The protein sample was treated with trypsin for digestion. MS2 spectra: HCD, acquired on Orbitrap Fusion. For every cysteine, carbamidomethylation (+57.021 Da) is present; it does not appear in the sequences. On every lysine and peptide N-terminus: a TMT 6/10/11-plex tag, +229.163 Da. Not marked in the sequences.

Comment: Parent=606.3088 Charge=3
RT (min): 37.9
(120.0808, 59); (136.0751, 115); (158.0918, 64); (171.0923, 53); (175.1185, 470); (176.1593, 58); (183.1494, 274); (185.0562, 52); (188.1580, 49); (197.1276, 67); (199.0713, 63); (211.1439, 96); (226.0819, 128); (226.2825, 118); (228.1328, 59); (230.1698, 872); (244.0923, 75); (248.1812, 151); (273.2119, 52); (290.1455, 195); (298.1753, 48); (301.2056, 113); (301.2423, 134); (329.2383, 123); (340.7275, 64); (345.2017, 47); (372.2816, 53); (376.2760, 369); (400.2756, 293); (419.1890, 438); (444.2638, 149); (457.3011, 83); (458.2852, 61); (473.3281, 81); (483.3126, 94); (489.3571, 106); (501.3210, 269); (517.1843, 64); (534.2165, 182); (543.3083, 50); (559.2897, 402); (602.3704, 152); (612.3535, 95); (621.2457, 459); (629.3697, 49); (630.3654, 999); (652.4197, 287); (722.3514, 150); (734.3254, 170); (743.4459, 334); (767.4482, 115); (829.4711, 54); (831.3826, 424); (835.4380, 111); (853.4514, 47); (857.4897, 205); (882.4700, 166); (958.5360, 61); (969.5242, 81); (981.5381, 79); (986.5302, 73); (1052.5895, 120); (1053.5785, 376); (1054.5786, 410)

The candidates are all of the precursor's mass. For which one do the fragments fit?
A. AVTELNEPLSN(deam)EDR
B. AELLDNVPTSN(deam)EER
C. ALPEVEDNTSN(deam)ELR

Choice A, AVTELNEPLSN(deam)EDR. The b and y ions that match come to 14 for A, 2 for B and 2 for C.

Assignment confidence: 0.99
Annotation: 175.1185: y1 +R | 290.1455: y2 +D | 419.1890: y3 +E | 534.2165: y4 +N(deam) | 621.2457: y5 +S | 734.3254: y6 +L | 831.3826: y7 +P | 301.2056: b1 +A | 400.2756: b2 +V | 501.3210: b3 +T | 630.3654: b4 +E | 743.4459: b5 +L | 857.4897: b6 +N | 986.5302: b7 +E | 158.0918: y1-NH3 | 517.1843: y4-NH3 | 483.3126: b3-H2O | 612.3535: b4-H2O | 273.2119: a1 | 372.2816: a2 | 473.3281: a3 | 602.3704: a4 | 958.5360: a7 | 183.1494: int PL-CO | 211.1439: int PL | 226.0819: int NE-H2O | 228.1328: int LN | 244.0923: int NE | 298.1753: int PLS | 230.1698: tag ion